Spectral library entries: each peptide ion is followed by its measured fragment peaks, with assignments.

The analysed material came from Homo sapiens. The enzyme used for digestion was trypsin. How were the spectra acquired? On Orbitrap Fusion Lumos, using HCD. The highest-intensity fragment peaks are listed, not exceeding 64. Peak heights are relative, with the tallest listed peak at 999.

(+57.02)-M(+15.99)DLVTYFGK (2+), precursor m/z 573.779
m/z 113.07 (191)
m/z 119.08 (170)
m/z 120.08 (191) "immonium F"
m/z 129.10 (105) "y1-H2O"
m/z 136.07 (619) "immonium Y"
m/z 143.12 (283)
m/z 147.11 (121) "y1"
m/z 167.09 (114)
m/z 175.12 (115)
m/z 186.12 (111) "y2-H2O"
m/z 200.14 (101)
m/z 204.13 (253) "y2"
m/z 204.27 (94)
m/z 213.43 (92)
m/z 215.14 (116)
m/z 228.13 (109)
m/z 230.11 (372)
m/z 231.48 (101)
m/z 244.09 (94)
m/z 249.16 (271)
m/z 256.09 (115) "b2-CH4SO"
m/z 265.12 (108)
m/z 277.15 (155)
m/z 280.18 (464)
m/z 299.14 (253)
m/z 308.17 (581)
m/z 320.09 (466) "b2"
m/z 351.20 (384) "y3"
m/z 369.17 (132) "b3-CH4SO"
m/z 369.99 (99)
m/z 433.17 (137) "b3"
m/z 440.25 (102)
m/z 442.27 (236)
m/z 480.01 (90)
m/z 492.20 (104)
m/z 514.27 (186) "y4"
m/z 523.61 (118)
m/z 532.24 (128) "b4"
m/z 536.75 (224)
m/z 538.62 (228)
m/z 538.96 (137)
m/z 539.29 (118)
m/z 541.78 (340) "prec-CH4SO²⁺"
m/z 559.60 (104)
m/z 598.36 (107)
m/z 615.31 (646) "y5"
m/z 653.85 (133)
m/z 663.38 (124)
m/z 663.88 (154)
m/z 711.45 (195)
m/z 712.45 (201)
m/z 714.38 (611) "y6"
m/z 722.37 (170)
m/z 722.88 (181)
m/z 744.90 (439)
m/z 745.40 (483)
m/z 746.38 (191)
m/z 756.47 (112)
m/z 769.38 (124)
m/z 827.46 (407) "y7"
m/z 838.51 (999)
m/z 870.43 (599)
m/z 933.48 (107)
m/z 942.48 (114) "y8"
Est. probability: 90%